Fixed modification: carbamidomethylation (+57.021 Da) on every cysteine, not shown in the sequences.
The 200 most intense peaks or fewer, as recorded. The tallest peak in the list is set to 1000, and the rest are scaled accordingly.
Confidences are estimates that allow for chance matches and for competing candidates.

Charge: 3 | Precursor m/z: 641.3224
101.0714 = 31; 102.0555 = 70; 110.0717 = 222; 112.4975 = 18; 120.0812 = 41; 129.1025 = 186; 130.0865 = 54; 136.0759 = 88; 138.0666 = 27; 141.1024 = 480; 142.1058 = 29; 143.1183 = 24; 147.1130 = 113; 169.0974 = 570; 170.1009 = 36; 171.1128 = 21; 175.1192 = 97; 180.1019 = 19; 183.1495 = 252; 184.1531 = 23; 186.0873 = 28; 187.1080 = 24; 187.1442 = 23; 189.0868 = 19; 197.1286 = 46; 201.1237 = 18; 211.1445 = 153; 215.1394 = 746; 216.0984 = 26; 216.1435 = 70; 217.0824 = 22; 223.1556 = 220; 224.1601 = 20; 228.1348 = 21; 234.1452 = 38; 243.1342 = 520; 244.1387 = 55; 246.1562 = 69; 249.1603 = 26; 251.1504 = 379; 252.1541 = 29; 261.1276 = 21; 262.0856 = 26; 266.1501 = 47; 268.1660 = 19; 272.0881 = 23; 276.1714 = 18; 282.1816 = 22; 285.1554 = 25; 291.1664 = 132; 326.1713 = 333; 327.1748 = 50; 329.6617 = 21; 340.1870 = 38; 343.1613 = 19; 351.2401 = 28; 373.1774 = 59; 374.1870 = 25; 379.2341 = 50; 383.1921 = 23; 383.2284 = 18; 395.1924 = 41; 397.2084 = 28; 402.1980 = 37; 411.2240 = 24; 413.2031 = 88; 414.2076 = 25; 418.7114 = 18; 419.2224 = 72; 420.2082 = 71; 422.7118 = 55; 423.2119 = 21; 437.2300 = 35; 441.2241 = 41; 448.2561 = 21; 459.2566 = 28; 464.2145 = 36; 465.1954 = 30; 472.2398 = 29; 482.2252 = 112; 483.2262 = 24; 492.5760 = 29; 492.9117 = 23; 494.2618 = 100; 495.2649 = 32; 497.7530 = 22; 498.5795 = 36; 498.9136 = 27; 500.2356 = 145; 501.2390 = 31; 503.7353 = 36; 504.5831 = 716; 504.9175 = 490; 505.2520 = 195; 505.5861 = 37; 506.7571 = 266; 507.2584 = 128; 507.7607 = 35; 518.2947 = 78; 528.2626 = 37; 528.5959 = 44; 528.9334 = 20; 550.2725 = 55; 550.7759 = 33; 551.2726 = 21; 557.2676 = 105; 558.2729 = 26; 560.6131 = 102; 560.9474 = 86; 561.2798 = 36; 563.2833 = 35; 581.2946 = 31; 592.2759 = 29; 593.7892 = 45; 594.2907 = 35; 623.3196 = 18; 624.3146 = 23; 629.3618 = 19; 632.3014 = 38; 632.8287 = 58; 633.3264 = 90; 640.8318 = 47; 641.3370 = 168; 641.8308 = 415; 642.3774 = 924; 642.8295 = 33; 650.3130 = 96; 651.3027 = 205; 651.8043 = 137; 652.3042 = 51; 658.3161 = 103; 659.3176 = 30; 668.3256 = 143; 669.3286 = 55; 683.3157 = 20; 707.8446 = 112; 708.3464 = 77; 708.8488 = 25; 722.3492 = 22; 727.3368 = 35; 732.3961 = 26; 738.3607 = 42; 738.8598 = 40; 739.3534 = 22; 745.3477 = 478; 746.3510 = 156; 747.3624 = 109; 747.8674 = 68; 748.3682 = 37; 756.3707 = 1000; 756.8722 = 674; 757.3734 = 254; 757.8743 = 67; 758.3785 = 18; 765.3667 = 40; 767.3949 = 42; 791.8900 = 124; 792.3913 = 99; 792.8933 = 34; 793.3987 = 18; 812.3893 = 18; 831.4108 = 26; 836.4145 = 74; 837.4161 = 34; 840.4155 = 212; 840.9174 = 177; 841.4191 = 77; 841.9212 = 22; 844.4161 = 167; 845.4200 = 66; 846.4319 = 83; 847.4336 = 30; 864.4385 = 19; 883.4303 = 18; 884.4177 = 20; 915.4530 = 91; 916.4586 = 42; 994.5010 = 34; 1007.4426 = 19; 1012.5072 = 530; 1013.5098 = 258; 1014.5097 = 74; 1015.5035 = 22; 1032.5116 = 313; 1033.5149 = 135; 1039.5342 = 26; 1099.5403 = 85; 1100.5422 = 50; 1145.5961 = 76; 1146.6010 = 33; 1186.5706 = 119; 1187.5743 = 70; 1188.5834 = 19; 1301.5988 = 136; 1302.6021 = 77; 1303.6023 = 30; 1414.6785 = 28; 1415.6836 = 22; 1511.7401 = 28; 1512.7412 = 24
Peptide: LEPAPLDSSPAVSTHEGSK
Certainty: high, 99%
Other candidates: nothing close
PTMs: none
Elemental formula: C82H132N22O31
Calculated monoisotopic mass: 1920.9429 Da
Backbone bonds with an ion: 17 of 18
Measured neutral mass: 1920.945 Da
Fragment assignments:
imm E 102.0555
imm H 110.0717
y1-H2O 129.1025
y1-NH3 130.0865
int PA-CO 141.1024
int PA-CO isotope 142.1058
int AV-CO 143.1183
y1 147.1130
int PA 169.0974
int PA isotope 170.1009
int AV 171.1128
int PL-CO 183.1495
int PL-CO isotope 184.1531
int VS 187.1080
int ST 189.0868
int PL 211.1445
a2 215.1394
a2 isotope 216.1435
y2 234.1452
b2 243.1342
b2 isotope 244.1387
int PAP 266.1501
int PAV 268.1660
int APL 282.1816
y3 291.1664
int PLD 326.1713
int PLD isotope 327.1748
y6 2+ 329.6617
b3 340.1870
int SSPA 343.1613
y7 2+ 373.1774
int PAPL 379.2341
a4 383.2284
int EPAP 395.1924
int APLD 397.2084
y4-H2O 402.1980
b4 411.2240
int PLDS 413.2031
int PLDS isotope 414.2076
y4 420.2082
y8 2+ 422.7118
y8 2+ isotope 423.2119
int PAPLD 494.2618
int PAPLD isotope 495.2649
y10-H2O 2+ 497.7530
int PLDSS 500.2356
int PLDSS isotope 501.2390
y10 2+ 506.7571
y10 2+ isotope 507.2584
y10 2+ 2nd isotope 507.7607
y16 3+ 528.2626
y16 3+ isotope 528.5959
y16 3+ 2nd isotope 528.9334
y11 2+ 550.2725
y11 2+ isotope 550.7759
y11 2+ 2nd isotope 551.2726
y5 557.2676
y5 isotope 558.2729
y17 3+ 560.6131
y17 3+ isotope 560.9474
y17 3+ 2nd isotope 561.2798
int PAPLDS 581.2946
y12 2+ 593.7892
y12 2+ isotope 594.2907
y13 2+ 651.3027
y13 2+ isotope 651.8043
y13 2+ 2nd isotope 652.3042
y6 658.3161
y6 isotope 659.3176
y14 2+ 707.8446
y14 2+ isotope 708.3464
y14 2+ 2nd isotope 708.8488
y7-H2O 727.3368
y7 745.3477
y7 isotope 746.3510
y15 2+ 756.3707
y15 2+ isotope 756.8722
y15 2+ 2nd isotope 757.3734
y15 2+ 3rd isotope 757.8743
y16 2+ 791.8900
y16 2+ isotope 792.3913
y16 2+ 2nd isotope 792.8933
y16 2+ 3rd isotope 793.3987
y17-H2O 2+ 831.4108
y17 2+ 840.4155
y17 2+ isotope 840.9174
y17 2+ 2nd isotope 841.4191
y17 2+ 3rd isotope 841.9212
y8 844.4161
y8 isotope 845.4200
y9 915.4530
y9 isotope 916.4586
y10-H2O 994.5010
y10 1012.5072
y10 isotope 1013.5098
y10 2nd isotope 1014.5097
y11 1099.5403
y11 isotope 1100.5422
y12 1186.5706
y12 isotope 1187.5743
y12 2nd isotope 1188.5834
y13 1301.5988
y13 isotope 1302.6021
y13 2nd isotope 1303.6023
y14 1414.6785
y14 isotope 1415.6836
y15 1511.7401
y15 isotope 1512.7412

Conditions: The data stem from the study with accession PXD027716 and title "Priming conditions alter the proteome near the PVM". Sampled organism(s): Mus musculus. The sample: strain: T. gondii ME49 expressing GFP and luciferase; material: bone marrow-derived dendritic cells; treatment: Toxoplasma gondii infection; time: 2 h post-infection. The digesting enzyme was trypsin. Precursors were fragmented using HCD; instrument: Q Exactive HF.